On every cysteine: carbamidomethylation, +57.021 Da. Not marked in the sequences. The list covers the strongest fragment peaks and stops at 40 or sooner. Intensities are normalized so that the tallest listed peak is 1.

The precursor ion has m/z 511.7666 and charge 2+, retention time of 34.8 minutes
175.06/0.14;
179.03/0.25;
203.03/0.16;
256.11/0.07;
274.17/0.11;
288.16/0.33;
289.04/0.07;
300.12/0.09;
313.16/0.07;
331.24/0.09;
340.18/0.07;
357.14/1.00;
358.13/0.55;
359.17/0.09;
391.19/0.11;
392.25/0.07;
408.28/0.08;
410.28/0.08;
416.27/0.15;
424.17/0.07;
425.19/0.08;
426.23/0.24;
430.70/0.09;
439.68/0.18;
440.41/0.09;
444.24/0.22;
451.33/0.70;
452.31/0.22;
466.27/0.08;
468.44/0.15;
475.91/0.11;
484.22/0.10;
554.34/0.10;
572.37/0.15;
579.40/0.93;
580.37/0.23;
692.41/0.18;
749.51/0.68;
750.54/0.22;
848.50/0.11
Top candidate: SGEGLQYIR (prob. 0.99)
Modifications: none | Bond coverage: 7 of 8 | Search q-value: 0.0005 | Source protein: Bms1-type G domain-containing protein (TCDM_07080, V5DBA6) | Position in protein: 380-388 | Precursor neutral mass: 1021.519 Da
Fragment annotation:
175.06/0.14 "y1";
179.03/0.25 "?";
203.03/0.16 "?";
256.11/0.07 "b3-H2O";
274.17/0.11 "b3";
288.16/0.33 "y2";
289.04/0.07 "?";
300.12/0.09 "?";
313.16/0.07 "b4-H2O";
331.24/0.09 "b4";
340.18/0.07 "?";
357.14/1.00 "?";
358.13/0.55 "?";
359.17/0.09 "?";
391.19/0.11 "?";
392.25/0.07 "?";
408.28/0.08 "?";
410.28/0.08 "?";
416.27/0.15 "a5";
424.17/0.07 "?";
425.19/0.08 "?";
426.23/0.24 "b5-H2O";
430.70/0.09 "?";
439.68/0.18 "?";
440.41/0.09 "?";
444.24/0.22 "b5";
451.33/0.70 "y3";
452.31/0.22 "y3 iso1";
466.27/0.08 "?";
468.44/0.15 "y8 2+";
475.91/0.11 "?";
484.22/0.10 "?";
554.34/0.10 "b6-H2O";
572.37/0.15 "b6";
579.40/0.93 "y4";
580.37/0.23 "y4 iso1";
692.41/0.18 "y5";
749.51/0.68 "y6";
750.54/0.22 "y6 iso1";
848.50/0.11 "b8"

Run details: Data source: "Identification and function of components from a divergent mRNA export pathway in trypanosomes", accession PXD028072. Source organism: Trypanosoma cruzi Dm28c. Sample conditions: strain: Dm28c; treatment: pull-down bait TceIF4AIII. Digestion: trypsin. Measurements were performed with LTQ Orbitrap XL ETD as the instrument. The fragment scans are low resolution (about ±0.5 m/z).